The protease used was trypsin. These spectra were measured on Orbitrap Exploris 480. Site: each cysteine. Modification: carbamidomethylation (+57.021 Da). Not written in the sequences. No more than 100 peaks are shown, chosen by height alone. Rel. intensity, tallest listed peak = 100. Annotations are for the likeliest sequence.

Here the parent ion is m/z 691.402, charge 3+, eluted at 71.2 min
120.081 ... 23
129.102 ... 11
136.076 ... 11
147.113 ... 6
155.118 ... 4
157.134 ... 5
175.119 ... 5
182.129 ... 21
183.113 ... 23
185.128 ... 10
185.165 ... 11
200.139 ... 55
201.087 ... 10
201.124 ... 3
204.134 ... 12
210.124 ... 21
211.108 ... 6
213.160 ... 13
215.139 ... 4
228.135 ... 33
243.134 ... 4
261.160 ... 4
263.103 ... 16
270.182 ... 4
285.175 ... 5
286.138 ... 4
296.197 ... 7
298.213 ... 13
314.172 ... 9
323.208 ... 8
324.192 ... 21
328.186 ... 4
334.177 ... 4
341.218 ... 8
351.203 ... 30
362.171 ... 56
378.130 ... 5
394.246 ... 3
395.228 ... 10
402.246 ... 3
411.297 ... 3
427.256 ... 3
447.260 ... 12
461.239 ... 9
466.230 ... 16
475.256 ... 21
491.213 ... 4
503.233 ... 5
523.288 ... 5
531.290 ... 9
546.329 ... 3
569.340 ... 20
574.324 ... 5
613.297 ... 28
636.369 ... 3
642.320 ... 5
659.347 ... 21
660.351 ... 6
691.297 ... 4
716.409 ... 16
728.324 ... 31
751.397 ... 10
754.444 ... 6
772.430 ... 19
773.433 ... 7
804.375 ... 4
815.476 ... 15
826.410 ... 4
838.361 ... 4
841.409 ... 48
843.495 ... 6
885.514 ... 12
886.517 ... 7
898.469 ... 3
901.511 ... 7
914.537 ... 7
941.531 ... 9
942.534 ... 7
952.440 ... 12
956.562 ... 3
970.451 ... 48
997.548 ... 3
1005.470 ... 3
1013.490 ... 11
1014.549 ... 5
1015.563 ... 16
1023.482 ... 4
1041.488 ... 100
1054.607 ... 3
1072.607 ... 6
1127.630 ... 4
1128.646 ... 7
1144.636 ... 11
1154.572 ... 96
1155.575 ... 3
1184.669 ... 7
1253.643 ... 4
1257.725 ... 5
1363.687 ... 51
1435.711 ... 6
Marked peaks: y1 +R at 175.119 | y5 at 569.340 | y5^2 at 285.175 | y6 +F at 716.409 | y7 +V at 815.476 | y10 +SGI at 1072.607 | b7 at 754.444 | b8 +F at 901.511 | b11 +VSG at 1144.636 | b12 +I at 1257.725 | y4-NH3^2 at 228.135 | y10-H2O at 1054.607 | imm. F at 120.081
Rank 1: KLLENGVFVSGIVFPTVPR
Probability: 90%
Molecular formula: C98H158N24O25
Share of listed intensity explained: 12%
Probably mixed in: QVIAELDFDFGK (2+, m/z 691.35): y1 at 147.113 | y2 at 204.134 | b3 at 341.218 | y3 at 351.203 | y4 at 466.230 | y5 at 613.297 | y6 at 728.324 | y7 at 841.409 | y8 at 970.451 | y9 at 1041.488 | y10 at 1154.572 | y11 at 1253.643